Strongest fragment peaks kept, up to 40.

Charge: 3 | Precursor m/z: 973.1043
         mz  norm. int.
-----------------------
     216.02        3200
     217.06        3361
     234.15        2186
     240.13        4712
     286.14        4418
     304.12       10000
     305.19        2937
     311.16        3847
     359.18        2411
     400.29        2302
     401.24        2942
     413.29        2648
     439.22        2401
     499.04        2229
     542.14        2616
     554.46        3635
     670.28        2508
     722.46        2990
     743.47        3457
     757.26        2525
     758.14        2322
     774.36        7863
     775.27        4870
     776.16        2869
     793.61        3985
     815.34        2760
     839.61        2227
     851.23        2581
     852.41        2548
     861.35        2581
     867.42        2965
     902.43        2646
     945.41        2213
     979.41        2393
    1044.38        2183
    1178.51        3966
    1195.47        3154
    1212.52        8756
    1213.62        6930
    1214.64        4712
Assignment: TSDMQDDVADDIKEAAPAAAKPADEQQS
Est. probability: 0.90
Mods: none
Formula: C118H189N33O51S
Intensity explained: 44%
Backbone bonds with an ion: 7 of 27
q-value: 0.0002
Precursor neutral mass: 2916.291 Da
Termini: one end was not made by the enzyme
Fragment matches:
217.06  y2-NH3
234.15  y2
286.14  b3-H2O
304.12  b3
757.26  y7-NH3
774.36  y7
775.27  y7 iso1
902.43  y8
945.41  b9-H2O
1044.38  y10
1178.51  y23^2
1212.52  y12
1213.62  y12 iso1

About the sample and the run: Species sampled: Arabidopsis thaliana. Sample conditions: genotype: DCS6 overexpression (YFP tag); treatment: immunoprecipitation bait DCS6 (YFP tag). The peptides come from proteins digested with trypsin. Spectra were recorded on Orbitrap Fusion using HCD fragmentation. Low-resolution MS/MS; allow 0.5 m/z on fragment masses.